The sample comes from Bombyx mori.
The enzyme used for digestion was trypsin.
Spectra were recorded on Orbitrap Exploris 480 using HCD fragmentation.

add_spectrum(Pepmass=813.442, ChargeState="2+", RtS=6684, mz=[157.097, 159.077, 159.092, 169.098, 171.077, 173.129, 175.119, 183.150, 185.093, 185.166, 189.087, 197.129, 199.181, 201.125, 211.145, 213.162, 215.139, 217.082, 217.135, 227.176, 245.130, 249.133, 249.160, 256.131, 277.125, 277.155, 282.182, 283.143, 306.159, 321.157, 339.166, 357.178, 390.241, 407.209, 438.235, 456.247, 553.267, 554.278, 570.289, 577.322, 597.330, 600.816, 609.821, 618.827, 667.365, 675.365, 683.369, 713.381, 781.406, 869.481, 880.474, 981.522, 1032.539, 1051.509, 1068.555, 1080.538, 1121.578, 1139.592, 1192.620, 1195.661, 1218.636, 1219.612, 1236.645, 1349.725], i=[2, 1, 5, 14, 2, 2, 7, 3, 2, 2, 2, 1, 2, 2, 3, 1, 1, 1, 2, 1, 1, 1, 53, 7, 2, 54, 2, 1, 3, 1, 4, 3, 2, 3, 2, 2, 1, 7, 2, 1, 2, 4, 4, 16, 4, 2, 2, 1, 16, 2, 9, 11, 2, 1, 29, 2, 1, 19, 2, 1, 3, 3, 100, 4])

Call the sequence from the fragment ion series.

For precursor m/z 813.442 and charge 2+: neutral mass 1624.869 Da.

Here is the y series, read from the C-terminus and starting from water plus a proton (19.018):
y1 175.119: +156.101 = R
y2 306.159: +131.040 = M
y3 407.209: +101.050 = T
y4 554.278: +147.069 = F
y5 667.365: +113.087 = L/I
y6 781.406: +114.041 = N
y7 880.474: +99.068 = V
y8 981.522: +101.048 = T
y9 1068.555: +87.033 = S
y10 1139.592: +71.037 = A
y11 1236.645: +97.053 = P
y12 1349.725: +113.080 = L/I
Subtracting the last y ion from MH+: 276.15 = tentatively L/I + Y, order unknown

b ladder as read from the N-terminus, with a proton (1.007) as the base:
b2 277.155: +276.148 = tentatively L/I + Y, order unknown
b3 390.241: +113.086 = L/I

That gives (276.148 Da)LPASTVNLFTMR; these steps do not settle the rest. L is written for L/I.

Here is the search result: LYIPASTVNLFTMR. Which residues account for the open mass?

Gap 276.148 -> LY (276.147)
Calculated mass 1624.865 Da; observed 1624.869 Da.

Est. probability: 0.99
Assignments:
175.119  y1
306.159  y2
407.209  y3
554.278  y4
667.365  y5
781.406  y6
880.474  y7
981.522  y8
1068.555  y9
1139.592  y10
1236.645  y11
618.827  y11++
1349.725  y12
675.365  y12++
277.155  b2
390.241  b3
1121.578  y10-H2O
1218.636  y11-H2O
1219.612  y11-NH3
609.821  y11-H2O++
249.160  a2
159.077  int. AS
169.098  int. PA
171.077  int. ST-H2O
173.129  int. TV-CO
183.150  int. IP-CO
189.087  int. ST
201.125  int. TV
211.145  int. IP
256.131  int. PAS
282.182  int. IPA
357.178  int. PAST
456.247  int. PASTV
570.289  int. PASTVN